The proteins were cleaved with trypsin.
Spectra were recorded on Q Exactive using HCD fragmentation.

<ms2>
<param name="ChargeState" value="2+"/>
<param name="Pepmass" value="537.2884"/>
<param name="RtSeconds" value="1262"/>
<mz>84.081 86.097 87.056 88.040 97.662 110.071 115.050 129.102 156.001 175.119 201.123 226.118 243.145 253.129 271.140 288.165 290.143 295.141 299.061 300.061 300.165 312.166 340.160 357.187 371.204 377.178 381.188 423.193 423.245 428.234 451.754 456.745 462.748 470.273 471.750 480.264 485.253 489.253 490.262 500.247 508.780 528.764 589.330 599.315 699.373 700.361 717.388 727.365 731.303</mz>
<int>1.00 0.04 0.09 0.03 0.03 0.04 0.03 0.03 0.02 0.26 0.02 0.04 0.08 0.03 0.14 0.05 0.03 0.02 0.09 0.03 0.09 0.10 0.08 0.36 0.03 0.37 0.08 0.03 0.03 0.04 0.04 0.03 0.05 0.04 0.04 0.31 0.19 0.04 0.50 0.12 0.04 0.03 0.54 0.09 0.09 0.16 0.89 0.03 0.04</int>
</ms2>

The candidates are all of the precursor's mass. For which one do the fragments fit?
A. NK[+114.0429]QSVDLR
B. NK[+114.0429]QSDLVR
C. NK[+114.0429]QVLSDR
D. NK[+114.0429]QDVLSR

C, peptide NK[+114.0429]QVLSDR. The matched b and y ions number 6 for A, 6 for B, 8 for C and 6 for D.

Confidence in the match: confident, 99%
Ions assigned:
175.119	y1
290.143	y2
377.178	y3
490.262	y4
589.330	y5
717.388	y6
480.264	y7++
357.187	b2
699.373	y6-H2O
700.361	y6-NH3
471.750	y7-NH3++
340.160	b2-NH3
87.056	a1
201.123	LS internal
371.204	K[+114.0429]Q internal
470.273	K[+114.0429]QV internal
86.097	imm. L/I
88.040	imm. D